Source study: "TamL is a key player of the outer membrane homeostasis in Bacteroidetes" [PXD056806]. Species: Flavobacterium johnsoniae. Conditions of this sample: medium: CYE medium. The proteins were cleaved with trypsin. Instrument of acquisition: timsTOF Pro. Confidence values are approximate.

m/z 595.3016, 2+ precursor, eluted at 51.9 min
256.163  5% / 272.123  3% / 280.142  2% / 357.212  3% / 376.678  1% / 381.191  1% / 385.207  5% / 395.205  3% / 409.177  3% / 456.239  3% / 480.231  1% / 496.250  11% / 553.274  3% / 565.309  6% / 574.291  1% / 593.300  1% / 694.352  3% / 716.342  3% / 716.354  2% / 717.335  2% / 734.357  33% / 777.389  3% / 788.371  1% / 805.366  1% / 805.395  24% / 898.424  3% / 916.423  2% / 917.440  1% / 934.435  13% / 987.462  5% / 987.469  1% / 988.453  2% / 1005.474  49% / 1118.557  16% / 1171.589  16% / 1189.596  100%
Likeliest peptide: ALAEAHTTYGR
Estimated confidence: 99%
Chemical formula: C51H80N16O17
Calculated mass: 1188.5887 Da
Precursor mass error: -0.1 ppm
Source protein: Small ribosomal subunit protein uS3 (rpsC, A5FMZ4)
Residues: 184-194
Observed mass: 1188.589 Da
Specificity: one end was not made by the enzyme
Interpreted peaks: 395.21 = y3, 496.25 = y4, 734.36 = y6, 805.40 = y7, 934.44 = y8, 1005.47 = y9, 1118.56 = y10, 256.16 = b3, 385.21 = b4, 593.30 = b6, 694.35 = b7, 716.34 = y6-H2O, 717.34 = y6-NH3, 788.37 = y7-NH3, 916.42 = y8-H2O, 987.46 = y9-H2O, 988.45 = y9-NH3, 777.39 = b8-H2O, 357.21 = a4, 565.31 = a6, 1189.60 = prec, 272.12 = int. AEA